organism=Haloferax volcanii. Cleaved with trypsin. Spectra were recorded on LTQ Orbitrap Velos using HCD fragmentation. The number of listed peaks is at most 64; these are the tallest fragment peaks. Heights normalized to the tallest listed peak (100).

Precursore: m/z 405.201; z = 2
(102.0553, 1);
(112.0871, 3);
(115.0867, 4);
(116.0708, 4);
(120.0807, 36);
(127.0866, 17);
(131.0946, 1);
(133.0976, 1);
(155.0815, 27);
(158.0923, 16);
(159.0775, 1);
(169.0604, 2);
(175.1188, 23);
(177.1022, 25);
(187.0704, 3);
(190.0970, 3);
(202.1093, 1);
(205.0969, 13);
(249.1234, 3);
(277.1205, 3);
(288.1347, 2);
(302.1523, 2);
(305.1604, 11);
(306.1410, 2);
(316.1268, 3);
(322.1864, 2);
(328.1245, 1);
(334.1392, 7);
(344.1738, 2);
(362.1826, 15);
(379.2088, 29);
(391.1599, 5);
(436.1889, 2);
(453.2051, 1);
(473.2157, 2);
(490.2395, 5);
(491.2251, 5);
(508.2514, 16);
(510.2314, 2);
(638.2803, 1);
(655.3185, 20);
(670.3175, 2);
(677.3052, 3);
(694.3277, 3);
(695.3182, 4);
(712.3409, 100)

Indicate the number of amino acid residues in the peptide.
It has 7 residues.

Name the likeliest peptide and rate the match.
PGFEGFR 99%

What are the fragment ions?
712.3409 y(6)+ | 120.0807 immonium F | 379.2088 y(3)+ | 155.0815 b(2)+ | 177.1022 internal-GF-CO | 175.1188 y(1)+ | 655.3185 y(5)+ | 127.0866 a(2)+ | 508.2514 y(4)+ | 158.0923 y(1)-NH3+ | 362.1826 y(3)-NH3+ | 205.0969 internal-GF | 305.1604 y(2)-NH3+ | 334.1392 internal-GFE | 491.2251 y(4)-NH3+ | 391.1599 internal-GFEG | 490.2395 y(4)-H2O+ | 695.3182 y(6)-NH3+ | 249.1234 internal-FE-CO | 187.0704 internal-EG | 112.0871 immonium R-NH3 | 694.3277 y(6)-H2O+ | 277.1205 internal-FE | 316.1268 internal-GFE-H2O | 322.1864 y(2)+ | 302.1523 b(3)+ | 169.0604 internal-EG-H2O | 102.0553 immonium E | 159.0775 internal-EG-CO